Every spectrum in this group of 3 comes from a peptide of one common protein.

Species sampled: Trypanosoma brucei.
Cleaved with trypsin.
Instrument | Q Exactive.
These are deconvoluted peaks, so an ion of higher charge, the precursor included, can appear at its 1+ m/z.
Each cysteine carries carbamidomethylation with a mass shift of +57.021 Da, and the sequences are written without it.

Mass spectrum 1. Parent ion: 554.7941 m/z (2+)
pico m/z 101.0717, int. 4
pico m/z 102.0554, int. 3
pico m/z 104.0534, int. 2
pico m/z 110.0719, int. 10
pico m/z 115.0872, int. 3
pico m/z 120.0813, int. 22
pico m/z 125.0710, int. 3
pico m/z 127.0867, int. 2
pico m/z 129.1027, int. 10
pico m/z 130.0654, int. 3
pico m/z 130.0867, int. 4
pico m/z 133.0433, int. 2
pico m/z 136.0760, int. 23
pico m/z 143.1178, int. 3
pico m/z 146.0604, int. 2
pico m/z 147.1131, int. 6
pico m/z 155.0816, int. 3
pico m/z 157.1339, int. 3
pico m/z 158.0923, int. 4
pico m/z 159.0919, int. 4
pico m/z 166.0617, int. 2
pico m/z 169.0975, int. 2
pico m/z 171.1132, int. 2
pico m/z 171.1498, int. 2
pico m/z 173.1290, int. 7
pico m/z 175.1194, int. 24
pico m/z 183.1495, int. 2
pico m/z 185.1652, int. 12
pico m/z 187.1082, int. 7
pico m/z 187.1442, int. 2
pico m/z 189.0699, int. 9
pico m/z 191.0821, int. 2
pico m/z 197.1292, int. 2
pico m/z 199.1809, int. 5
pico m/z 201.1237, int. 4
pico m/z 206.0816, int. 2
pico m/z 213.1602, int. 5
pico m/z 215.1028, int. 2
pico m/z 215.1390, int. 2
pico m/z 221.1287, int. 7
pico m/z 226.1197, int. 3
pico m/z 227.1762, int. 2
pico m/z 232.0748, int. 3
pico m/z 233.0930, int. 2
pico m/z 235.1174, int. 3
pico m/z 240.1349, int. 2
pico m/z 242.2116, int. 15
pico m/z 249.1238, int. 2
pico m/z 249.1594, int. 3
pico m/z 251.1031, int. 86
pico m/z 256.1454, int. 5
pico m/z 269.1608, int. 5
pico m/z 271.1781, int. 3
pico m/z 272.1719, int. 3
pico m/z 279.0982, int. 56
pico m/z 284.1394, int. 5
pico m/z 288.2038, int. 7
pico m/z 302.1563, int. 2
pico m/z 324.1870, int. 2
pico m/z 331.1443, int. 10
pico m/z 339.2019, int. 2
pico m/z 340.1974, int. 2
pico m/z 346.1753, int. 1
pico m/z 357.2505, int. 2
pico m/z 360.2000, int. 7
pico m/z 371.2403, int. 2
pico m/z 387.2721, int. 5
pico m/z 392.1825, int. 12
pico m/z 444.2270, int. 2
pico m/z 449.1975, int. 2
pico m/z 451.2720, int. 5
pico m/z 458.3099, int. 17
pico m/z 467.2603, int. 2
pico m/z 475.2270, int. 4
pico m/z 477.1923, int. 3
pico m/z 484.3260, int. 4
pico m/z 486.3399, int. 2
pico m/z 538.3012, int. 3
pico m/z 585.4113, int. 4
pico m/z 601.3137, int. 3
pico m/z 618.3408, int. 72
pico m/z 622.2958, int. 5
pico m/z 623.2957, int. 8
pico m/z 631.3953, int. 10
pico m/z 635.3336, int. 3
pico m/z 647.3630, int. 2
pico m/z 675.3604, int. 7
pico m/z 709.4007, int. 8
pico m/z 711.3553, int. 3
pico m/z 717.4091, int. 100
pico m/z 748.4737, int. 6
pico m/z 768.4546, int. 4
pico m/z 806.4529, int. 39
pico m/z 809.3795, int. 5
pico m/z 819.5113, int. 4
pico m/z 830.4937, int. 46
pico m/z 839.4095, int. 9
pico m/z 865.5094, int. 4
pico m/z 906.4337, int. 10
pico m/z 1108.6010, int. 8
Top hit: DYIVCAVLR
Match confidence: very strong
Explained peaks:
| m/z | ion |
|---|---|
| 133.0433 | immonium C(cam) |
| 136.0760 | immonium Y |
| 143.1178 | AV-28 internal |
| 158.0923 | y1-17 |
| 171.1132 | AV internal |
| 175.1194 | y1 |
| 185.1652 | IV-28 internal |
| 213.1602 | IV internal |
| 232.0748 | CA internal |
| 251.1031 | a2 |
| 271.1781 | y2-17 |
| 279.0982 | b2 |
| 288.2038 | y2 |
| 331.1443 | VCA internal |
| 387.2721 | y3 |
| 392.1825 | b3 |
| 444.2270 | IVCA internal |
| 458.3099 | y4 |
| 601.3137 | y5-17 |
| 618.3408 | y5 |
| 717.4091 | y6 |
| 830.4937 | y7 |

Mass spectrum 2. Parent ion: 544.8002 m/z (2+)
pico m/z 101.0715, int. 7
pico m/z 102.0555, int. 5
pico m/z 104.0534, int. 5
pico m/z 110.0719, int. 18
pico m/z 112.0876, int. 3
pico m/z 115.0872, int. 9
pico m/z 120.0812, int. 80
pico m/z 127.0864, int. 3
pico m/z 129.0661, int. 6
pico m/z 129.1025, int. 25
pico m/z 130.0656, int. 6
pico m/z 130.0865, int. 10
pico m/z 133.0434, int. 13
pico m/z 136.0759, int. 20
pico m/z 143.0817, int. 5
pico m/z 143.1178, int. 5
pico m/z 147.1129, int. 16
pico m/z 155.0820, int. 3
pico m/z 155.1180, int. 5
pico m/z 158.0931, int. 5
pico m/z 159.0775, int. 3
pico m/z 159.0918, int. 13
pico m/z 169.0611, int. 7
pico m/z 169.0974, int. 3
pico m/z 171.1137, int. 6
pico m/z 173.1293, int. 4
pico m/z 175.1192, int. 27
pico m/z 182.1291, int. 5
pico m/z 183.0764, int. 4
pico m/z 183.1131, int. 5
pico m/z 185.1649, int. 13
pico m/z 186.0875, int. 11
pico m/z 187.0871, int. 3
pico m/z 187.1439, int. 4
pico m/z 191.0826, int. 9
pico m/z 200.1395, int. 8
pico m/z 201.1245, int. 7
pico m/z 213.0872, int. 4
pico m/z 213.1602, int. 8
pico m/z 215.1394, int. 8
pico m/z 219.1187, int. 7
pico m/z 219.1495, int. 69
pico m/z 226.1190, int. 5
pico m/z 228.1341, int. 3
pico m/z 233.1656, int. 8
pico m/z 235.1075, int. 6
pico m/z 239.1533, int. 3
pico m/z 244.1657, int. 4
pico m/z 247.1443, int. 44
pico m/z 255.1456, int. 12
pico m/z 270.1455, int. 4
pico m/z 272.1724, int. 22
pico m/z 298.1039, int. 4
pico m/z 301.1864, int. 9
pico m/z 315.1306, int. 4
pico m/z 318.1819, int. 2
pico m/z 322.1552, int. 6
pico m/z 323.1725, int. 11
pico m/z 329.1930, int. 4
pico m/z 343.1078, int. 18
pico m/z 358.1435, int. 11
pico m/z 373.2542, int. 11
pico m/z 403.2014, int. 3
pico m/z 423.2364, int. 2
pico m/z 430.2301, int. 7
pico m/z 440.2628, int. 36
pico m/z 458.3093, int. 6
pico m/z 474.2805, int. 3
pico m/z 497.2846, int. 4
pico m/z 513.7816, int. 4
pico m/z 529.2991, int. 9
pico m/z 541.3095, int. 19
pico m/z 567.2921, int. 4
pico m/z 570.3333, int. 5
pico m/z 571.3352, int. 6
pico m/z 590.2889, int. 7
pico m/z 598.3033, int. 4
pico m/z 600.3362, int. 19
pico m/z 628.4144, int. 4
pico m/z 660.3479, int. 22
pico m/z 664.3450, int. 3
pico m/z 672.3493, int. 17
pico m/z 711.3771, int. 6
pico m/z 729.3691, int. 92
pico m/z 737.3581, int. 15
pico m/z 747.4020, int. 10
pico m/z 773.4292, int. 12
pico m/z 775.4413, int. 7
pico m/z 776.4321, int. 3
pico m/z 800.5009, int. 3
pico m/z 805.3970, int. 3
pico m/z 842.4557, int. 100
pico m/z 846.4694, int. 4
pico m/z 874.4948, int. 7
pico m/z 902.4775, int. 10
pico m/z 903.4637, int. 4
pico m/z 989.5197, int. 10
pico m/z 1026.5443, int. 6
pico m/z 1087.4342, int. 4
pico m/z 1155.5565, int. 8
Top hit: VFLGMTPAPR
Match confidence: very strong
Explained peaks:
| m/z | ion |
|---|---|
| 104.0534 | immonium M |
| 112.0876 | immonium R-17 |
| 120.0812 | immonium F |
| 143.1178 | LG-28 internal |
| 158.0931 | y1-17 |
| 169.0974 | PA internal |
| 171.1137 | LG internal |
| 175.1192 | y1 |
| 219.1495 | a2 |
| 247.1443 | b2 |
| 255.1456 | y2-17 |
| 270.1455 | TPA internal |
| 272.1724 | y2 |
| 318.1819 | FLG internal |
| 403.2014 | LGMT internal |
| 423.2364 | y4-17 |
| 440.2628 | y4 |
| 541.3095 | y5 |
| 672.3493 | y6 |
| 729.3691 | y7 |
| 842.4557 | y8 |
| 989.5197 | y9 |

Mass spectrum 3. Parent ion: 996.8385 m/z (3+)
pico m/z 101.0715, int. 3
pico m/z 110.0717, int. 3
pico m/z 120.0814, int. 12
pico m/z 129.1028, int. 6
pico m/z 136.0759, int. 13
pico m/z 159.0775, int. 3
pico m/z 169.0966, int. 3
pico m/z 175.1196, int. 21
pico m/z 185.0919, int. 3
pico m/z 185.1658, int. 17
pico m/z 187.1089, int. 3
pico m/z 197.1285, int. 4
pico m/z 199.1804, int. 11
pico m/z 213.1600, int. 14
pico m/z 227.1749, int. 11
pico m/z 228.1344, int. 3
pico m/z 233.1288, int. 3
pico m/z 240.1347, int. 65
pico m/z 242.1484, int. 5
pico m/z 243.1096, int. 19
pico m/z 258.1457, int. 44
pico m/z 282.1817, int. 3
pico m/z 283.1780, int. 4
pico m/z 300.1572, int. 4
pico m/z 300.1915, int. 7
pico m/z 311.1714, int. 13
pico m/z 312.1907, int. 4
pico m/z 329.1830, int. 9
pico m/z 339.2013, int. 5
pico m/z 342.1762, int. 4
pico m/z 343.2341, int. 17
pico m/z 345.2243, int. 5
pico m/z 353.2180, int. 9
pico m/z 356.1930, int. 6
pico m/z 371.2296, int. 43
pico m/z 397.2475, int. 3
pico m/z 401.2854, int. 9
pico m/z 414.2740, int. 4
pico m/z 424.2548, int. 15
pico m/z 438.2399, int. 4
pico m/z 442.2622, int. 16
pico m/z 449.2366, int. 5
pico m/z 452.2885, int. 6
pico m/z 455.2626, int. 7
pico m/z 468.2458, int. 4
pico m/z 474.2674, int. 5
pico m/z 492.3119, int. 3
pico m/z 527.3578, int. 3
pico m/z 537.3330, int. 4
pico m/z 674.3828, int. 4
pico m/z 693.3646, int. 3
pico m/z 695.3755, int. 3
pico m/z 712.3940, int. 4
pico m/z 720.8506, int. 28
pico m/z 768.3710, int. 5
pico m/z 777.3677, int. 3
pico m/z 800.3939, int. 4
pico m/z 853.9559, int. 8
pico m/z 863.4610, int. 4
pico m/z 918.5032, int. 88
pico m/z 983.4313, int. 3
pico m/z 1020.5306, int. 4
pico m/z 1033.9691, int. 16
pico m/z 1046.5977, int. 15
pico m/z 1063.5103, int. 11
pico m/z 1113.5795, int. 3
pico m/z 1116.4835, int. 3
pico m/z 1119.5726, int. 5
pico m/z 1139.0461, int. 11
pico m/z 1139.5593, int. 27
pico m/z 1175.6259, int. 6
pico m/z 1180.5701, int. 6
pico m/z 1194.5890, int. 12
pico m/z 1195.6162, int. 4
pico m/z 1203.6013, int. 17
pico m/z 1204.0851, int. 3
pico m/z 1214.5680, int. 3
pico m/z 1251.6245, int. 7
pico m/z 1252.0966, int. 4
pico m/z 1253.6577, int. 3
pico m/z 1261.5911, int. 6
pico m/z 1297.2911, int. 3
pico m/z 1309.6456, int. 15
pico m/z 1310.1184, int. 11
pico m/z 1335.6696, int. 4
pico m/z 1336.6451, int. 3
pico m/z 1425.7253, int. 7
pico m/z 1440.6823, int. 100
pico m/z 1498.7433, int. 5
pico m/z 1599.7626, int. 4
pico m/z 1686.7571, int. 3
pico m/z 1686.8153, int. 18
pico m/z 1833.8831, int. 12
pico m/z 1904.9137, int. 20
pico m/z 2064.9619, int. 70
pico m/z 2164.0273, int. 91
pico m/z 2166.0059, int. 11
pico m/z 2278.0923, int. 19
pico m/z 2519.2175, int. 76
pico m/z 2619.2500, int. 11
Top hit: ASVLVNQLVCAFSTYCEKPFTVEAVR
Match confidence: very strong
Explained peaks:
| m/z | ion |
|---|---|
| 101.0715 | immonium Q |
| 120.0814 | immonium F |
| 136.0759 | immonium Y |
| 159.0775 | b2 |
| 169.0966 | SV-18 internal |
| 175.1196 | y1 |
| 185.1658 | VL-28 internal |
| 187.1089 | SV internal |
| 213.1600 | VL internal |
| 240.1347 | b3-18 |
| 242.1484 | QL internal |
| 243.1096 | NQ internal |
| 258.1457 | b3 |
| 282.1817 | SVL-18 internal |
| 300.1572 | VEA internal |
| 300.1915 | SVL internal |
| 329.1830 | y6-17^2 |
| 342.1762 | VNQ internal |
| 343.2341 | a4 |
| 345.2243 | y3 |
| 353.2180 | b4-18 |
| 356.1930 | NQL internal |
| 371.2296 | b4 |
| 452.2885 | b5-18 |
| 455.2626 | LVNQ internal |
| 474.2674 | y4 |
| 674.3828 | y6 |
| 695.3755 | b7-17 |
| 712.3940 | b7 |
| 800.3939 | y13^2 |
| 918.5032 | y8 |
| 1046.5977 | y9 |
| 1139.0461 | y19^2 |
| 1175.6259 | y10 |
| 1194.5890 | y20-17^2 |
| 1309.6456 | y22^2 |
| 1335.6696 | y11 |
| 1498.7433 | y12 |
| 1599.7626 | y13 |
| 1686.8153 | y14 |
| 1833.8831 | y15 |
| 1904.9137 | y16 |
| 2064.9619 | y17 |
| 2164.0273 | y18 |
| 2519.2175 | y21 |

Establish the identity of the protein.
phenylalanine--tRNA ligase (Tb11.22.0005, Q386S3).

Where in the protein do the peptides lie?
VFLGMTPAPR (89-98), DYIVCAVLR (122-130), ASVLVNQLVCAFSTYCEKPFTVEAVR (271-296).

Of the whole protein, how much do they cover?
45 out of 624 residues (7%).